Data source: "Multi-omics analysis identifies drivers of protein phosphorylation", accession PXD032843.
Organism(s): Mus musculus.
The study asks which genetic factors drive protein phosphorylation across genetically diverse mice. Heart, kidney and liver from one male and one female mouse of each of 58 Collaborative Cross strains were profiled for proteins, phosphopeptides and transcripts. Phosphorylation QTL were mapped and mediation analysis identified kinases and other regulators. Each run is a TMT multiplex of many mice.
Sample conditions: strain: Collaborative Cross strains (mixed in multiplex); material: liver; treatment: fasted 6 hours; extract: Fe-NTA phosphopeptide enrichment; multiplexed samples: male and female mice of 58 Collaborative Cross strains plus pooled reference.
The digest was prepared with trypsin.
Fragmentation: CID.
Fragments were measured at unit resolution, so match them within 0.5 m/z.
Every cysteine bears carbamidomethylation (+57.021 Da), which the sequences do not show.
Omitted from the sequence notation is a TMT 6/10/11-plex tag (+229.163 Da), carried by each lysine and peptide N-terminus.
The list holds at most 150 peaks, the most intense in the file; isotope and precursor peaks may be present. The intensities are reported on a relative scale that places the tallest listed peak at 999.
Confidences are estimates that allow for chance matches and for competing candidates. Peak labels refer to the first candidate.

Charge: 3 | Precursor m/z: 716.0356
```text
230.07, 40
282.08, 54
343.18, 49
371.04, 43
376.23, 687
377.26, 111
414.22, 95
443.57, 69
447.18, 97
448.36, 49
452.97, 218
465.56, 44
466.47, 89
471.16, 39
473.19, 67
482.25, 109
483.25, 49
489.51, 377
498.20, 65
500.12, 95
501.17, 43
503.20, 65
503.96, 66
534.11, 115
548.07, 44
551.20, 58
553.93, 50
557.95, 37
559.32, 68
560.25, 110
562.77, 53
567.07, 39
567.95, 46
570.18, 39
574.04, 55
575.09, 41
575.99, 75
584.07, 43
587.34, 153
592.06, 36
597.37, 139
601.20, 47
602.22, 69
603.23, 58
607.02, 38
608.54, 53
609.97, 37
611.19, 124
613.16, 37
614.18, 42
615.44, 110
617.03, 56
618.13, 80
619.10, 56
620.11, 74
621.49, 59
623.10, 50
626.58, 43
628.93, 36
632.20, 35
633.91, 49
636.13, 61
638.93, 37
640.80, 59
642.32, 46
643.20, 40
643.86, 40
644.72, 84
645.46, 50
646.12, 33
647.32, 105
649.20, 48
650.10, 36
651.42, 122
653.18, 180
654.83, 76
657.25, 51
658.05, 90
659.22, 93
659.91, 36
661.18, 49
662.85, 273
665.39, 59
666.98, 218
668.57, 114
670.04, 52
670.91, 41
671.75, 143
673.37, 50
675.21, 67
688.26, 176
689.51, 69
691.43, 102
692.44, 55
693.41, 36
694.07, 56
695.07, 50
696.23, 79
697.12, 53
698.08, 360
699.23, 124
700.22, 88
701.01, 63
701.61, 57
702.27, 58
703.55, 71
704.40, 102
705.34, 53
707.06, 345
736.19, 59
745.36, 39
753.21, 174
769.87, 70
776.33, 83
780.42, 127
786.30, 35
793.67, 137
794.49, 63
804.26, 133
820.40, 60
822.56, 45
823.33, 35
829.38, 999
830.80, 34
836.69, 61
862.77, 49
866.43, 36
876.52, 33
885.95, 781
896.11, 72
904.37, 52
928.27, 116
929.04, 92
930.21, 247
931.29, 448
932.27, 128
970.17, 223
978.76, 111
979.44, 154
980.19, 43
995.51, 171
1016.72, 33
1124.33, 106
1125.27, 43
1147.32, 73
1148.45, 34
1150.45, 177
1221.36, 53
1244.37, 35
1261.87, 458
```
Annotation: 376.23 y_1 | 489.51 y_2 | 560.25 y_3 | 804.26 y_5 | 343.18 b_1 | 414.22 b_2 | 995.51 b_7 | 671.75 b_10++ | 829.38 b_13++ | 885.95 b_14++ | 597.37 b_9-H2O++ | 662.85 b_10-H2O++ | 780.42 b_13-H3PO4++ | 377.26 y_1 isotope
Candidates, best first:
  IAPS(+79.97)FAVESMEDALK (confidence 0.90)
Modifications: phosphorylation on S4; Molecular formula: C87[13C]8H155N18[15N]2O31PS; Mass error: +0.7 ppm; Intensity explained: 28%; Cleavages seen: 7 of 14; Species: Mus musculus; Residues whose order the peaks leave open: P3-V7, E8-M10, E11-D12